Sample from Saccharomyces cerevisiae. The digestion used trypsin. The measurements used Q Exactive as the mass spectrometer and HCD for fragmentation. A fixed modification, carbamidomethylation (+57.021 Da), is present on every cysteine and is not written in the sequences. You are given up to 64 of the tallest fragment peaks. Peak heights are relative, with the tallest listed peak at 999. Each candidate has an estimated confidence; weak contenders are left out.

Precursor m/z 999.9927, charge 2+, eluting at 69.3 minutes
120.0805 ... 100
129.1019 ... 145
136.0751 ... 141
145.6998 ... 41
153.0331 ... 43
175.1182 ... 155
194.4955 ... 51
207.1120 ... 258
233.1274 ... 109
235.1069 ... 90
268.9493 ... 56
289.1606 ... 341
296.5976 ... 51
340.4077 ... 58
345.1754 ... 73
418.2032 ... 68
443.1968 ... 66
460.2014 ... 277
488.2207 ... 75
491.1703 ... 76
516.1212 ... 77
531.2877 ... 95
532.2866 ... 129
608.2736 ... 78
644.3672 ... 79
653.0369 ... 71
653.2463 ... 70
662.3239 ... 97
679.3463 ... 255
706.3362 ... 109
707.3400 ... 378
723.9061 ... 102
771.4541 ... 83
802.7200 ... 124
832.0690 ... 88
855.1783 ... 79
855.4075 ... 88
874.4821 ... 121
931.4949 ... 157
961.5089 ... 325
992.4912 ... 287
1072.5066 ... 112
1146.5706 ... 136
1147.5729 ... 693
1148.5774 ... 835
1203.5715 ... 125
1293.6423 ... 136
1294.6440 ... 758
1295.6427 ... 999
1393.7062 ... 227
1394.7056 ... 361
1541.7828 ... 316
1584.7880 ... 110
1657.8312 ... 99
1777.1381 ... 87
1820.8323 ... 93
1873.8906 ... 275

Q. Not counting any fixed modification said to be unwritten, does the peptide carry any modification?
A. None to report.

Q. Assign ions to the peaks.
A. 175.1182 -> y1 | 289.1606 -> y2 | 418.2032 -> y3 | 531.2877 -> y4 | 644.3672 -> y5 | 1146.5706 -> y11 | 1293.6423 -> y12 | 345.1754 -> b3 | 460.2014 -> b4 | 706.3362 -> b6 | 120.0805 -> imm(F)

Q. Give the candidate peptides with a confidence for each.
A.
- KSEDFVFGESSAALLENR - 0.99

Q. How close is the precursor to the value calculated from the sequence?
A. The expected m/z is 999.9920, making the error +0.7 ppm.

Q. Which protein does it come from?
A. Dolichyl-diphosphooligosaccharide--protein glycosyltransferase subunit WBP1 (WBP1, P33767), residues 168 to 185.

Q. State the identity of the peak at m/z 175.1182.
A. The peak at m/z 175.1182 comes from y1, that is, the last residue (R), charge 1+.